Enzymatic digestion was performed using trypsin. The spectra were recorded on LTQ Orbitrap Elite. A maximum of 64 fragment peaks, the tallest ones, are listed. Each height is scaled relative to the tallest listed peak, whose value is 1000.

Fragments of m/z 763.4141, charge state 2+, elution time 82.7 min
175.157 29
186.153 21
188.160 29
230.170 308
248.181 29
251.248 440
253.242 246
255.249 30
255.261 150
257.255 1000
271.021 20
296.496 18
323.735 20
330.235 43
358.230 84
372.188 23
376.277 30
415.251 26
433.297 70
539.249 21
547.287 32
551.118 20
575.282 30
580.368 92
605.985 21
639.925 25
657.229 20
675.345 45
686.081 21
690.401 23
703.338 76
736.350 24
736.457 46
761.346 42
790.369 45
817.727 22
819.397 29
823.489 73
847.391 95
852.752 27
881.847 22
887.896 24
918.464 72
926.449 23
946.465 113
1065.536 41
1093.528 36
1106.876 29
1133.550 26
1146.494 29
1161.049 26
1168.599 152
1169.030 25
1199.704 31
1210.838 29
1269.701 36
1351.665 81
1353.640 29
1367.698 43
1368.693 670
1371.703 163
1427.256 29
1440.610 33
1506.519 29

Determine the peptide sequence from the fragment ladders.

Precursor m/z = 763.4141, charge = 2+, neutral mass = 1524.814 Da.

With water plus a proton (19.018) as the starting point, the y ladder from the C-terminus reads:
y1 376.277: +357.259 = K(+229.16)
y2 433.297: +57.020 = G
y3 580.368: +147.071 = F
y? 736.457: +156.089 = a gap (could be R, or G + V, in either order)
y? 823.489: +87.032 = S
y? 1168.599: +345.110 = a gap (residues unknown)
Delta (MH+ - last y): 357.22 = Q with the terminal +229.16

b ions: N-terminus first, starting mass one proton (1.007):
b1 358.230: +357.223 = Q with the terminal +229.16
b2 415.251: +57.021 = G
b3 575.282: +160.031 = C(+57.02)
b4 703.338: +128.056 = Q
b5 790.369: +87.031 = S
b6 847.391: +57.022 = G
b7 946.465: +99.074 = V
b8 1093.528: +147.063 = F
Last b ion to whole peptide (MH+, less water): 414.28 = a gap (could be G + K(+229.16), in either order)

Match = (tmt)-QGC(cam)QSGVFGK(tmt), mass (calc.) = 1524.812 Da.

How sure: 99%
Ion assignments:
376.277  y1
433.297  y2
580.368  y3
736.457  y5
823.489  y6
1168.599  y9
358.230  b1
415.251  b2
575.282  b3
703.338  b4
790.369  b5
847.391  b6
946.465  b7
1093.528  b8
330.235  a1
547.287  a3
675.345  a4
819.397  a6
918.464  a7
1065.536  a8
230.170  intact tag